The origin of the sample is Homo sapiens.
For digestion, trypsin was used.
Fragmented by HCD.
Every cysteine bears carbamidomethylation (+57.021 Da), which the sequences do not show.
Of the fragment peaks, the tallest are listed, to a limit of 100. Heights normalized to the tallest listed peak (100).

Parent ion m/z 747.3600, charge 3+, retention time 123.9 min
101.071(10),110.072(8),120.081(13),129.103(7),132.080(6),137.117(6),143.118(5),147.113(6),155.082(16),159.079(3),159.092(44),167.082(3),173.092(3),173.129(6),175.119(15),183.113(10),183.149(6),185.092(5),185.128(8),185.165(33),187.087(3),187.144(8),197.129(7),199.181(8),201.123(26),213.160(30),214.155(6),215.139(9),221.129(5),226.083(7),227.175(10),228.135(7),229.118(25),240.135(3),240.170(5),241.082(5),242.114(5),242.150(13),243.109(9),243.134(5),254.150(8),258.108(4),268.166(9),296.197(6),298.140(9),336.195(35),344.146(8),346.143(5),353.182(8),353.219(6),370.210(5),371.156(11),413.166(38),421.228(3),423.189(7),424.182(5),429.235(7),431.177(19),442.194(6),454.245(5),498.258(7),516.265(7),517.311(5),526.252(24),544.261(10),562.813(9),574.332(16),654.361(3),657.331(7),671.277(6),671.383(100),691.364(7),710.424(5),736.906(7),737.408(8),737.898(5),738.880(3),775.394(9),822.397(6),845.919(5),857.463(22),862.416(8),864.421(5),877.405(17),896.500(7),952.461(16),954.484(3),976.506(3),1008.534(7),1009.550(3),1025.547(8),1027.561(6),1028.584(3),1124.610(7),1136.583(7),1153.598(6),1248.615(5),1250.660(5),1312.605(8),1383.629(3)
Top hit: NQQDGQLEDSPGLWPGAGTIR at M+1
Assignment confidence: probable, 85%
Also possible: another sequence or form (outside chance, 15%)
Formula: C95H147N29O34
Theoretical neutral mass: 2238.0665 Da
Explained intensity: 32%
Source protein: Mannose-1-phosphate guanylyltransferase regulatory subunit alpha (GMPPA, Q96IJ6)
Location: 201-221
Organism: Homo sapiens
Measured neutral mass: 2239.058 Da (M+1 peak)
Fragment ions: 175.119: y1 | 517.311: y5 | 574.332: y6 | 671.383: y7 | 336.195: y7 2+ | 857.463: y8 | 429.235: y8 2+ | 1027.561: y10 | 1124.610: y11 | 562.813: y11 2+ | 243.109: b2 | 671.277: b6 | 654.361: y7-NH3 | 1009.550: y10-H2O | 226.083: b2-NH3 | 242.114: internal SPG | 268.166: internal PGL | 454.245: internal PGLW | 101.071: Imm-Q | 159.092: Imm-W